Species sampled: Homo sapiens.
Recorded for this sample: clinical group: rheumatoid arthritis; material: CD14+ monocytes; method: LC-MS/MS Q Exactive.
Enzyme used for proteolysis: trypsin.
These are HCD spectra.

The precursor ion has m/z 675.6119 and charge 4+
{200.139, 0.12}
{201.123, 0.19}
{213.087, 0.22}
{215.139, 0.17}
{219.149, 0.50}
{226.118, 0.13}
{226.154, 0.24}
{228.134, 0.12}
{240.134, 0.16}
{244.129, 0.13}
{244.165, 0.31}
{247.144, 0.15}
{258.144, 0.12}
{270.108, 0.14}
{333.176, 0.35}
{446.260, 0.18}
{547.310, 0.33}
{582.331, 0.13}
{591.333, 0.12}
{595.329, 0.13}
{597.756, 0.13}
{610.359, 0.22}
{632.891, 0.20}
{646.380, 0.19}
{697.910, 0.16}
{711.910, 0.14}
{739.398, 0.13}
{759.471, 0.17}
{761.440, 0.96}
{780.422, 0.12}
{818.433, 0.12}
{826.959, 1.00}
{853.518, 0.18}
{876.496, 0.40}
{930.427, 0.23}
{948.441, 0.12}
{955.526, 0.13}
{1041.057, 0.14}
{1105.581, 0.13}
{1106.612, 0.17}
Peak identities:
mz,ion
333.18,y3+
446.26,y4+
547.31,y5+
646.38,y6+
632.89,y11++
761.44,y14++
826.96,y15++
876.50,y16++
955.53,y18++
1041.06,y20++
1105.58,y21++
818.43,y23+++
247.14,b2+
948.44,b9+
258.14,y2-H2O+
930.43,b9-H2O+
219.15,a2+
201.12,internal TV
215.14,internal TL
244.13,internal DK
Possible identities:
#1 VFDKEGNGTVMGAEIRHVLVTLGEK, 99%
PTMs: none; Elemental formula: C118H195N33O37S; Monoisotopic mass: 2698.4112 Da; Matched intensity: 64%; Taxon: Homo sapiens; Observed mass: 2698.418 Da